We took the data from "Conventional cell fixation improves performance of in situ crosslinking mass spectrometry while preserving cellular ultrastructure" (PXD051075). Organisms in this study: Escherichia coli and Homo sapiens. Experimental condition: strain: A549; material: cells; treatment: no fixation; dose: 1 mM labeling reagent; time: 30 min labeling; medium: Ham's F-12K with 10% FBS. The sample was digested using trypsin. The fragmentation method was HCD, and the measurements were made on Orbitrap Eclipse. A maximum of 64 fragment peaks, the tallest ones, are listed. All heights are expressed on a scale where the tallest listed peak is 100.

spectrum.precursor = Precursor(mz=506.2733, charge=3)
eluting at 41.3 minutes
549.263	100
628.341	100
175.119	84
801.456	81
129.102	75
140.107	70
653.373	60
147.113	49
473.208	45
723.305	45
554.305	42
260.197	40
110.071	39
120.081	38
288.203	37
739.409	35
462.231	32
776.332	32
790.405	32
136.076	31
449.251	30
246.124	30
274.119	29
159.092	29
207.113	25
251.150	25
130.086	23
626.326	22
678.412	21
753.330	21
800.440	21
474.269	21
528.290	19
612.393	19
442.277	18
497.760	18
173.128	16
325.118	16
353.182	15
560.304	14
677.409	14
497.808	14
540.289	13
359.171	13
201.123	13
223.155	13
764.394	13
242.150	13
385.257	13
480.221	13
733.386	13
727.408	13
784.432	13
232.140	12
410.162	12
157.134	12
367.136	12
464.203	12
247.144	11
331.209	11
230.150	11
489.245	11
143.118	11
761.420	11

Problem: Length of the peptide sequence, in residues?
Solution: Residue count: 14.

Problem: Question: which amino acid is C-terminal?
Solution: R = arginine.

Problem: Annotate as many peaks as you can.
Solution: {"y(1) +R": 175.119, "y(4) +GTE": 462.231, "y(5) +S": 549.263, "y(6) +K[+56.0262]": 733.386, "y(7) +G": 790.405, "b(4)": 442.277, "b(6) +AD": 628.341, "b(7) +V": 727.408, "b(8) +G": 784.432}

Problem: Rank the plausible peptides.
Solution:
- TRLAADVGK[+56.0262]SGTER, probability 90%

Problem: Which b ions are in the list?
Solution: b4, b6, b7 and b8.